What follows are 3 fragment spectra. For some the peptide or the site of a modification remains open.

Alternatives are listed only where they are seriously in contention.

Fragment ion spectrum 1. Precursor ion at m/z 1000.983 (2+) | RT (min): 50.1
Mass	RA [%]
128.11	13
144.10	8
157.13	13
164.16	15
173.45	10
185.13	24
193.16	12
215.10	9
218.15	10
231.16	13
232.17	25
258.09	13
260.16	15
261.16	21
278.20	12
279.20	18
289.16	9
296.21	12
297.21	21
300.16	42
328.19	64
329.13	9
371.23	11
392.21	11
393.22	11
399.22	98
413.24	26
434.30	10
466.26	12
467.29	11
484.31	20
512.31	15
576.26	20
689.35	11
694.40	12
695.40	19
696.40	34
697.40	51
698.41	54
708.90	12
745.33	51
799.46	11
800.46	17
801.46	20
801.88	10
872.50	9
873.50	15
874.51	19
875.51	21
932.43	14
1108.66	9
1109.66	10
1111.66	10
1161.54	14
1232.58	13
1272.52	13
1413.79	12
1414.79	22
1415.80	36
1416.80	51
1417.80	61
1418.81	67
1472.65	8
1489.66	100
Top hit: VDIALPCATQNELNGEDAK - 0.75
Neutral mass: 1999.951 Da
Peak labels:
* 1489.66 = y14
* 399.22 = b4
* 328.19 = b3
* 745.33 = y14++
* 300.16 = int(DIA)
* 413.24 = int(DIAL)
* 484.31 = a5
* 512.31 = b5
* 371.23 = a4
* 801.88 = y15++
* 218.15 = y2
* 215.10 = b2
* 1472.65 = y14-NH3

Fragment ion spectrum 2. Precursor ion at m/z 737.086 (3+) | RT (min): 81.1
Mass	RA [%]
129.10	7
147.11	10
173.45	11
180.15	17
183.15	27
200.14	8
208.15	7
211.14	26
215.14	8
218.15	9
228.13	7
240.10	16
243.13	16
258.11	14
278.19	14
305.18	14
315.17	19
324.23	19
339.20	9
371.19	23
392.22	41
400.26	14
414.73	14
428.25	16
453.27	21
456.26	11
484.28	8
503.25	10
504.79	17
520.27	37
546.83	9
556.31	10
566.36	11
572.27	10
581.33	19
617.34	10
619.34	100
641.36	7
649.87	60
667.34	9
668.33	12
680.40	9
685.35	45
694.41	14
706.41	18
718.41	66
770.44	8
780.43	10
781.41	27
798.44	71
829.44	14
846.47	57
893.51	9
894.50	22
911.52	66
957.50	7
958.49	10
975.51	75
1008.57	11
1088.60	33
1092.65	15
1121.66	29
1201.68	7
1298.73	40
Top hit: ISNIQEILPVLEQIVQSSAK - 0.70
Neutral mass: 2208.236 Da
Peak labels:
* 619.34 = y6
* 798.44 = b7
* 911.52 = b8
* 649.87 = y12++
* 685.35 = b6
* 392.22 = y4
* 1298.73 = y12
* 520.27 = y5
* 183.15 = int(LP-CO)
* 781.41 = b7-NH3
* 211.14 = int(LP)
* 371.19 = int(IQE)
* 894.50 = b8-NH3
* 453.27 = int(EILP)
* 315.17 = b3
* 324.23 = int(ILP)
* 706.41 = y13++
* 240.10 = int(QE-H2O)
* 428.25 = b4
* 243.13 = int(EI)
* 305.18 = y3
* 258.11 = int(QE)
* 400.26 = a4
* 668.33 = b6-NH3
* 1008.57 = b9
* 556.31 = b5
* 147.11 = y1
* 503.25 = y5-NH3
* 780.43 = b7-H2O
* 218.15 = y2
* 680.40 = int(PVLEQI)
* 667.34 = b6-H2O
* 893.51 = b8-H2O
* 200.14 = y2-H2O
* 215.14 = int(EI-CO)
* 770.44 = a7
* 484.28 = int(IQEI)
* 228.13 = int(NI)
* 1201.68 = y11
* 641.36 = y12-NH3++
* 129.10 = y1-H2O

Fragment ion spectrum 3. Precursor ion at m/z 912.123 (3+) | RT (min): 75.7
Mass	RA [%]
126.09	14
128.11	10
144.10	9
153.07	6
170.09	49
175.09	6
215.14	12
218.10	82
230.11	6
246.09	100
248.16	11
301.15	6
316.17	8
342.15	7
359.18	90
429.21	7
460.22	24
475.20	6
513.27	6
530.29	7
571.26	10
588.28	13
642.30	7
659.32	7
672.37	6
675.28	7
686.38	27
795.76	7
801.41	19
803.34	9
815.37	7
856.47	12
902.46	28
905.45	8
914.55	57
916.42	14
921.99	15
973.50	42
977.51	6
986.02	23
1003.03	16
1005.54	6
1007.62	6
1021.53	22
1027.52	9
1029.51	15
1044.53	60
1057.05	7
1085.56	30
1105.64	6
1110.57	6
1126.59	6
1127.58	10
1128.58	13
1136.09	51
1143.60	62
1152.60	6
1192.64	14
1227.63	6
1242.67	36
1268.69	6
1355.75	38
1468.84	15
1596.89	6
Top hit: NMITGAAQM(+15.99)DGAILVVAASDGPMPQTR picked at isotope +3 - 0.15 or NMITGAAQMDGAILVVAASDGPM(+15.99)PQTR picked at isotope +3 - 0.05
Same sequence; the site is what is uncertain.
Neutral mass: 2733.347 Da (M+3 peak)
Peak labels, taking the likeliest candidate:
* 246.09 = b2
* 359.18 = b3
* 218.10 = a2
* 460.22 = b4
* 588.28 = b6
* 571.26 = b6-NH3
* 659.32 = b7
* 642.30 = b7-NH3
* 342.15 = b3-NH3
* 301.15 = int(TGAA)
* 230.11 = int(TGA)

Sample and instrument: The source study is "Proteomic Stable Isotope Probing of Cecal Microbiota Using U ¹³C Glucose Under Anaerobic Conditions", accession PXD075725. Experimental condition: organism: mouse cecal microbiota; treatment: 100% U-13C glucose labelling; medium: deoxygenated M9 medium with 0.3 g/L sodium thioglycolate; setting: anaerobic incubation. Protease used: trypsin. How were the spectra acquired? On Orbitrap Fusion Lumos, using HCD.